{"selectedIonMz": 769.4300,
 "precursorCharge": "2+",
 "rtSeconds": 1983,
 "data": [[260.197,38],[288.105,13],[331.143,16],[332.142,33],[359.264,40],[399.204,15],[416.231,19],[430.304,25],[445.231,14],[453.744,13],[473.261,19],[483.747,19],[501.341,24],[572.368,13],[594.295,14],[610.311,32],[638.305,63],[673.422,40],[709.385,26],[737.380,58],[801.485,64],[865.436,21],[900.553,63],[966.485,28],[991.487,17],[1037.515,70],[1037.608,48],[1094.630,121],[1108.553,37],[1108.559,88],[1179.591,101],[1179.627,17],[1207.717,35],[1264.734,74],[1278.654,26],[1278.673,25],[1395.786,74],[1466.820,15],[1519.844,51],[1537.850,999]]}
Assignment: AAMGIGHVQTAAAVLK (prob. 0.99)
Modifications: none | Chemical formula: C67H116N20O19S | Calculated mass: 1536.8446 Da | Matched intensity: 89% | Cleavages seen: 14 of 15 | Organism: Caulobacter vibrioides | Peptide ends: one end was not made by the enzyme | Order not fixed by the main ion series: L15-K16
Peak annotations:
mz,ion
1537.85,p
1094.63,y11
1179.59,b13
1108.56,b12
1395.79,y14
1264.73,y13
1037.52,b11
801.49,y8
900.55,y9
638.31,b7
737.38,b8
1037.61,y10
359.26,y3
673.42,y7
260.20,y2
1207.72,y12
610.31,a7
966.49,b10
1278.65,b14
709.39,a8
430.30,y4
501.34,y5
865.44,b9
483.75,b10++
331.14,b4
1466.82,y15
572.37,y6

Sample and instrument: The biological material was derived from Caulobacter vibrioides NA1000. The proteins were cleaved with trypsin. Recorded on timsTOF Pro.